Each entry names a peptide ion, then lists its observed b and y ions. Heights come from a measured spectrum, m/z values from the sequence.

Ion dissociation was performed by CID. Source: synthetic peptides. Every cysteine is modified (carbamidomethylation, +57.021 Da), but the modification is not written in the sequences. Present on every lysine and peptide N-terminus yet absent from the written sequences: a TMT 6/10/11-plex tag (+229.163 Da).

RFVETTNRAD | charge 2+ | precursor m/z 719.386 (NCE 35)
339.164|2 [y6^2]
361.183|3 [y3]
386.271|13 [b1]
403.686|1 [y7^2]
431.753|1 [b5^2]
453.220|2 [y8^2]
475.226|4 [y4]
482.277|1 [b6^2]
533.340|4 [b2]
539.298|5 [b7^2]
576.274|3 [y5]
617.349|99 [b8^2]
632.408|26 [b3]
652.867|100 [b9^2]
677.321|38 [y6]
761.451|32 [b4]
806.364|6 [y7]
862.498|2 [b5]
905.432|6 [y8]
963.546|2 [b6]
1052.501|25 [y9]
1077.589|5 [b7]

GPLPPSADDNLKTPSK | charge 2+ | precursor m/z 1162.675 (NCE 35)
376.276|8 [y1]
384.244|3 [b2]
463.308|3 [y2]
497.328|63 [b3]
560.361|45 [y3]
594.381|4 [b4]
661.408|27 [y4]
680.914|14 [y8^2]
738.427|1 [y9^2]
773.946|2 [y10^2]
778.466|9 [b6]
817.462|11 [y11^2]
832.475|17 [b12^2]
849.503|12 [b7]
865.988|5 [y12^2]
882.998|27 [b13^2]
914.514|99 [y13^2]
931.525|3 [b14^2]
964.530|73 [b8]
971.057|1 [y14^2]
975.041|14 [b15^2]
1018.666|25 [y5]
1019.583|37 [y15^2]
1079.557|98 [b9]
1131.750|37 [y6]
1193.600|9 [b10]
1245.793|100 [y7]
1306.684|19 [b11]
1360.820|78 [y8]
1475.847|19 [y9]
1546.884|10 [y10]
1633.916|11 [y11]
1663.942|33 [b12]
1730.969|23 [y12]
1764.990|36 [b13]
1828.022|97 [y13]
1941.106|2 [y14]
1949.074|6 [b15]

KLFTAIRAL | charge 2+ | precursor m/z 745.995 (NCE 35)
359.240|7 [y3]
452.784|4 [y8^2]
472.324|11 [y4]
474.818|27 [b4^2]
510.336|73 [b5^2]
543.361|9 [y5]
566.878|41 [b6^2]
587.428|39 [b1]
644.409|100 [y6]
680.447|25 [b8^2]
700.512|16 [b2]
791.477|19 [y7]
847.581|13 [b3]
904.561|41 [y8]
948.628|11 [b4]
1019.665|19 [b5]
1132.749|17 [b6]
1288.851|1 [b7]

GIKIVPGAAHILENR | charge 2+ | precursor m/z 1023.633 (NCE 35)
531.289|1 [y4]
597.902|1 [b8^2]
633.421|2 [b9^2]
644.373|2 [y5]
701.950|6 [b10^2]
757.534|7 [b3]
758.492|4 [b11^2]
781.432|2 [y6]
815.034|4 [b12^2]
823.999|2 [y13^2]
852.469|2 [y7]
870.618|9 [b4]
879.556|4 [b13^2]
880.541|5 [y14^2]
923.506|31 [y8]
936.577|4 [b14^2]
969.686|100 [b5]
980.527|8 [y9]
1077.580|19 [y10]
1176.648|6 [y11]
1194.797|2 [b8]
1265.835|3 [b9]
1289.732|4 [y12]
1402.893|1 [b10]
1515.978|1 [b11]
1646.990|2 [y13]
1758.104|3 [b13]
1872.147|5 [b14]

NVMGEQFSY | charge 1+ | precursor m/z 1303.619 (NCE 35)
443.282|22 [b2]
574.322|32 [b3]
631.344|16 [b4]
760.386|69 [b5]
861.345|3 [y7]
888.445|100 [b6]
960.413|3 [y8]
1035.513|98 [b7]
1122.545|81 [b8]